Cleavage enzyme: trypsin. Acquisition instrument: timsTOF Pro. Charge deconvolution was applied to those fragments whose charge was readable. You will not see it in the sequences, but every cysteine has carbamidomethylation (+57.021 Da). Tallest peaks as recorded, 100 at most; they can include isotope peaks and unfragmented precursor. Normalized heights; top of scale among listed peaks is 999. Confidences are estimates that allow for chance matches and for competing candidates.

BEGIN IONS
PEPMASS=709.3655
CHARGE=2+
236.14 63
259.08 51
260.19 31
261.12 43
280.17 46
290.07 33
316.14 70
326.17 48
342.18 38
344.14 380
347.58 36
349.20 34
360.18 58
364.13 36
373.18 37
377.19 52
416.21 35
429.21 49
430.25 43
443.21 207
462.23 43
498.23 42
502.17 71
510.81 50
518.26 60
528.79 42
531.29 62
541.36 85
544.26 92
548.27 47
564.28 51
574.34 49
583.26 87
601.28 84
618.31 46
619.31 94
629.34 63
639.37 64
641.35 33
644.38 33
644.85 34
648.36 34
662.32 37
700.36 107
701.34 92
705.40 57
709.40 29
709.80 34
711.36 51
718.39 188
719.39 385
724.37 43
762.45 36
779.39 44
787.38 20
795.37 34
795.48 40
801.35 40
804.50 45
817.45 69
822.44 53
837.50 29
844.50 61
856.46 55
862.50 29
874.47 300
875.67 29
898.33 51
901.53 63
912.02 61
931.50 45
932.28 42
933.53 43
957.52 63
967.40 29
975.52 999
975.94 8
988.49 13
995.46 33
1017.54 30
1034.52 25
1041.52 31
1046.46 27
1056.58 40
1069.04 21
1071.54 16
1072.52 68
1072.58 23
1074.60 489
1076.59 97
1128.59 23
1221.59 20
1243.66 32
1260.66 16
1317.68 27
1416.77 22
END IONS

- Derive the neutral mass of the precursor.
  Multiplying (m/z − 1.00728) by 2 gives a neutral mass of 1416.716 Da.

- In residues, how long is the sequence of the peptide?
  The peptide is 13 residues long.

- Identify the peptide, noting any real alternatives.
  (+26)-MWVTGVVTQGASR
How sure: fairly confident
Alternative assignments: none

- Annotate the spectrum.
  316.14 [a_2], 344.14 [b_2], 373.18 [y_4-NH3], 443.21 [b_3], 518.26 [y_5], 528.79 [y_11-H2O 2+], 544.26 [b_4], 583.26 [b_5-H2O], 601.28 [b_5], 619.31 [y_6], 700.36 [b_6], 701.34 [y_7-NH3], 718.39 [y_7], 817.45 [y_8], 856.46 [y_9-H2O], 874.47 [y_9], 957.52 [y_10-H2O], 975.52 [y_10], 1056.58 [y_11-H2O], 1074.60 [y_11], 1243.66 [y_12-NH3], 1260.66 [y_12]

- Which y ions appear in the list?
  y5, y6, y7, y8, y9, y10, y11 and y12.

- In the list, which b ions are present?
  b2, b3, b4, b5 and b6.